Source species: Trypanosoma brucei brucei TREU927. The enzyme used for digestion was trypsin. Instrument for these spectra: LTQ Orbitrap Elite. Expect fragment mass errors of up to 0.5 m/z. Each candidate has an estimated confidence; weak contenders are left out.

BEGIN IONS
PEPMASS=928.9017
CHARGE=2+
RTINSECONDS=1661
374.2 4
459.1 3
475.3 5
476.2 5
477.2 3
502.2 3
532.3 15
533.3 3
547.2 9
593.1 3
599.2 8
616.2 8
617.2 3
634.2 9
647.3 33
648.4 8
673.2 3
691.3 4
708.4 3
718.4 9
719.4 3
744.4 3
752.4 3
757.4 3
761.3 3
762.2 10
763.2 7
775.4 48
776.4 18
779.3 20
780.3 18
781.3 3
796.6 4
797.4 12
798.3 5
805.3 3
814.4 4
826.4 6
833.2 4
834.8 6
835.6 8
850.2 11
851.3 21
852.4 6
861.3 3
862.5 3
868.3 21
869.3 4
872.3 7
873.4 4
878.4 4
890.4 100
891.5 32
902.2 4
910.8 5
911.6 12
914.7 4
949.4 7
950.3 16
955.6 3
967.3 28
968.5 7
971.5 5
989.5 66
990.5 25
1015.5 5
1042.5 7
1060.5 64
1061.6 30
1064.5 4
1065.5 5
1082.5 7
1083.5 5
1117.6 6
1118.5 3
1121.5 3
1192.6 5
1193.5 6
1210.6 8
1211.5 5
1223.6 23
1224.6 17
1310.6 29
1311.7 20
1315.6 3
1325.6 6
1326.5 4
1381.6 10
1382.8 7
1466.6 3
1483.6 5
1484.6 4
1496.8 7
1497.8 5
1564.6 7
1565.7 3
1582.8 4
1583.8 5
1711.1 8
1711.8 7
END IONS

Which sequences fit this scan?
DNMDASYAVDGADGTVQK - confident

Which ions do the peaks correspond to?
374.2 y_3+, 459.1 b_4-NH3+, 475.3 y_4+, 532.3 y_5+, 533.3 y_5+ iso1, 547.2 b_5+, 616.2 b_6-H2O+, 634.2 b_6+, 647.3 y_6+, 648.4 y_6+ iso1, 691.3 y_14++, 718.4 y_7+, 719.4 y_7+ iso1, 757.4 y_8-H2O+, 775.4 y_8+, 776.4 y_8+ iso1, 779.3 b_7-H2O+, 797.4 b_7+, 798.3 b_7+ iso1, 814.4 y_16++, 850.2 b_8-H2O+, 851.3 b_8-NH3+, 852.4 b_8-NH3+ iso1, 868.3 b_8+, 869.3 b_8+ iso1, 872.3 y_9-H2O+, 890.4 y_9+, 891.5 y_9+ iso1, 949.4 b_9-H2O+, 950.3 b_9-NH3+, 967.3 b_9+, 968.5 b_9+ iso1, 971.5 y_10-H2O+, 989.5 y_10+, 990.5 y_10+ iso1, 1042.5 y_11-H2O+, 1060.5 y_11+, 1061.6 y_11+ iso1, 1065.5 b_10-NH3+, 1082.5 b_10+, 1083.5 b_10+ iso1, 1210.6 b_12+, 1211.5 b_12+ iso1, 1223.6 y_12+, 1224.6 y_12+ iso1, 1310.6 y_13+, 1311.7 y_13+ iso1, 1325.6 b_13+, 1326.5 b_13+ iso1, 1381.6 y_14+, 1382.8 y_14+ iso1, 1466.6 b_15-NH3+, 1483.6 b_15+, 1484.6 b_15+ iso1, 1564.6 b_16-H2O+

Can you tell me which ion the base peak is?
The identity of the m/z 890.4 peak is y_9+: the last 9 residues (DGADGTVQK), charge 1+.

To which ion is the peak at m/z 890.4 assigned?
For m/z 890.4, the assignment is y_9+: the last 9 residues (DGADGTVQK), charge 1+.

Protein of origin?
Large ribosomal subunit protein uL4m (Tb11.02.3810, Q385G8), residues 321 to 338.

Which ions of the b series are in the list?
b5, b6, b7, b8, b9, b10, b12, b13 and b15.